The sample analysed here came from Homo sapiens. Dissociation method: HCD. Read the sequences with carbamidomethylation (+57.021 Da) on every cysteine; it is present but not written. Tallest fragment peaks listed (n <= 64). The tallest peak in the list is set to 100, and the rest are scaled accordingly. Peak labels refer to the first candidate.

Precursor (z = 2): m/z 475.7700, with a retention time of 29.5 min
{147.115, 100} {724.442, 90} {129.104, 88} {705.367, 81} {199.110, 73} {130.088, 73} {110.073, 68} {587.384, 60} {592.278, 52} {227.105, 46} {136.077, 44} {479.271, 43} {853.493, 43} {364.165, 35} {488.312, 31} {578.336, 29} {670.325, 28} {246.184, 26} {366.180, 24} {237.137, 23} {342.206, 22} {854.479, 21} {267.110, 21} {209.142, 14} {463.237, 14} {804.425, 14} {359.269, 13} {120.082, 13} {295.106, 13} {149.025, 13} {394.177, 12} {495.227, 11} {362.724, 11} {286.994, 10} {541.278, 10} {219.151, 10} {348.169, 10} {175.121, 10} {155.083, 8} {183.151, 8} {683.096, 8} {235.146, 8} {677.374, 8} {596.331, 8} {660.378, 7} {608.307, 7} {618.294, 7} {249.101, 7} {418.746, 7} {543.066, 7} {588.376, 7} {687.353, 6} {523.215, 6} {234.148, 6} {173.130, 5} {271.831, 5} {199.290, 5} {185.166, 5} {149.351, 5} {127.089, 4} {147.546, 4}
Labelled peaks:
* 110.073 = immonium H
* 129.104 = y1-H2O
* 130.088 = y1-NH3
* 147.115 = y1
* 199.110 = a2
* 209.142 = HV-CO internal
* 227.105 = b2
* 237.137 = HV internal
* 246.184 = y2
* 249.101 = EH-H2O internal
* 267.110 = EH internal
* 342.206 = VEL internal
* 348.169 = EHV-H2O internal
* 359.269 = y3
* 362.724 = y6^2
* 364.165 = b3
* 366.180 = EHV internal
* 463.237 = b4
* 488.312 = y4
* 495.227 = EHVE internal
* 587.384 = y5
* 592.278 = b5
* 687.353 = b6-H2O
* 705.367 = b6
* 724.442 = y6
* 804.425 = b7
* 853.493 = y7
Top candidate: PEHVELVK
Est. probability: 99%
Modifications: none
Chemical formula: C43H71N11O13
Calculated mass: 949.5233 Da
Precursor mass error: +2.3 ppm
Bond coverage: 7 of 7
From protein: Male-enhanced antigen 1 (MEA1, Q16626)
Species: Homo sapiens
Precursor neutral mass: 949.525 Da